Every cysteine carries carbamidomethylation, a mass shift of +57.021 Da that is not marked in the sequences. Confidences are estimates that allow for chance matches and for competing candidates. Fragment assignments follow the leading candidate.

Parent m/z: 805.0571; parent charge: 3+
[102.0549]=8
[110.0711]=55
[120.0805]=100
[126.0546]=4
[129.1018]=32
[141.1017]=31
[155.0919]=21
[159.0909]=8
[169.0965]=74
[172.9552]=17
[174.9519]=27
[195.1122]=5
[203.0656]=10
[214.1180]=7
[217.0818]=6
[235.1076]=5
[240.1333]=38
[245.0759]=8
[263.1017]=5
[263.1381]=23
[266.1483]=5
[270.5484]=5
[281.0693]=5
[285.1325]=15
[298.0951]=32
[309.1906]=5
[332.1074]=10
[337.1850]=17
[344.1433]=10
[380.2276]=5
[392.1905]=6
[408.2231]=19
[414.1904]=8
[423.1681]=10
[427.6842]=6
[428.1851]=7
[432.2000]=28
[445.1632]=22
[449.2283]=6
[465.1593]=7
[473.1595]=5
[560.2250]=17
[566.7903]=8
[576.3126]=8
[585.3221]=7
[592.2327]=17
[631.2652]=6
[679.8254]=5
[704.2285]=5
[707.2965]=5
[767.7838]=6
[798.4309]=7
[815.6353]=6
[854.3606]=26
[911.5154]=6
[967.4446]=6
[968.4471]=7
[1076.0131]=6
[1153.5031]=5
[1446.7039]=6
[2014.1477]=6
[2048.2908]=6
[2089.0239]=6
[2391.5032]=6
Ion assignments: imm. E at 102.0549, imm. H at 110.0711, imm. F at 120.0805, y2 at 263.1381, int. DEV at 344.1433, int. IFF at 408.2231, y3 at 423.1681, y6++ at 427.6842, int. FFH at 432.2000, int. FHC at 445.1632, int. SDFD at 465.1593, y4 at 560.2250, b5 at 585.3221, int. FFHC at 592.2327, b12-NH3++ at 679.8254, y5 at 707.2965, b7 at 798.4309, y6 at 854.3606, b8 at 911.5154, y7 at 967.4446, y7 isotope at 968.4471, b18++ at 1076.0131, y9 at 1153.5031, b13 at 1446.7039
Sequences that fit:
1) LKDEVVNISDFDAIFFHCPF, probability 99%
PTMs: only the fixed ones | Calculated mass: 2412.1460 Da | Cleavages seen: 10 of 19 | Protein: Hydroxymethylglutaryl-CoA synthase (bma-hmgs-1, A0A0H5S0Z6) | Location: 240-259 | Observed mass: 2412.149 Da | Cleavage: one end was not made by the enzyme | Stretches of unproven order: L1-V5, V6-N7, S9-F11, D12-A13, P19-F20

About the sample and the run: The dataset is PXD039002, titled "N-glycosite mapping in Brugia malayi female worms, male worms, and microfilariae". The analysed material came from Brugia malayi. Recorded for this sample: material: whole worms; time: adult female; treatment: PNGase F deglycosylation in 18O water; extract: total tryptic peptides (no enrichment). Protease for the digest: trypsin. Mass spectrometer: Q Exactive. Fragmentation method: HCD.